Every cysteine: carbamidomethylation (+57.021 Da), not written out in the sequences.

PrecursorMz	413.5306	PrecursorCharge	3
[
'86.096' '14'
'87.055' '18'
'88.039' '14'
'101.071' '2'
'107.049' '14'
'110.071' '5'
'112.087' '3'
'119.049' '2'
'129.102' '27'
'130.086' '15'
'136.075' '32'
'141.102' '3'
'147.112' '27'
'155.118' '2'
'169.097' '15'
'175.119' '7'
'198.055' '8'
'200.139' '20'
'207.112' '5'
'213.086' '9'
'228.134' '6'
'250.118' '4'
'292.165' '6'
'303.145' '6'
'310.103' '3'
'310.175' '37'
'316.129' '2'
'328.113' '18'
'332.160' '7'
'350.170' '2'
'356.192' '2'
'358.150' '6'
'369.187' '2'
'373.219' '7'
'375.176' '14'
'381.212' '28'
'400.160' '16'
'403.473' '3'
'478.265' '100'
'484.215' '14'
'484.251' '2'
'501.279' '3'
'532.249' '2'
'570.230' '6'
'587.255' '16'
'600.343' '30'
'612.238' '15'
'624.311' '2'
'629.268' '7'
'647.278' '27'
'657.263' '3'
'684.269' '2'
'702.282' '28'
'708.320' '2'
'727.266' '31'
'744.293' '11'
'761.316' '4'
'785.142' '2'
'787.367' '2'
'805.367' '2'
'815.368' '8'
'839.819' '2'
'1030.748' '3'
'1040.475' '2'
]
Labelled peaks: 147.112 [y1] | 310.175 [y2] | 381.212 [y3] | 478.265 [y4] | 708.320 [y6] | 805.367 [y7] | 761.316 [b6] | 129.102 [y1-H2O] | 130.086 [y1-NH3] | 292.165 [y2-H2O] | 787.367 [y7-H2O] | 629.268 [b5-NH3] | 744.293 [b6-NH3] | 87.055 [a1] | 250.118 [a2] | 328.113 [int PDD] | 332.160 [int PAY] | 369.187 [int RPD] | 484.215 [int RPDD] | 532.249 [int YRPD] | 88.039 [imm(D)] | 112.087 [imm(R-NH3)] | 136.075 [imm(Y)]
Call: NYRPDDPAYK
Estimated probability: 99%
Mods: none
Mass error: -2.2 ppm
Matched intensity: 52%
Bonds covered: 6 of 9
Observed mass: 1237.570 Da
Order taken from the database: N1-R3

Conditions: The sample was obtained from Schistosoma mansoni. Sample details: material: esophageal fragment of adult worm; time: adult, 45 days after mouse infection. The peptides result from digestion with trypsin. The instrument used was Q Exactive HF.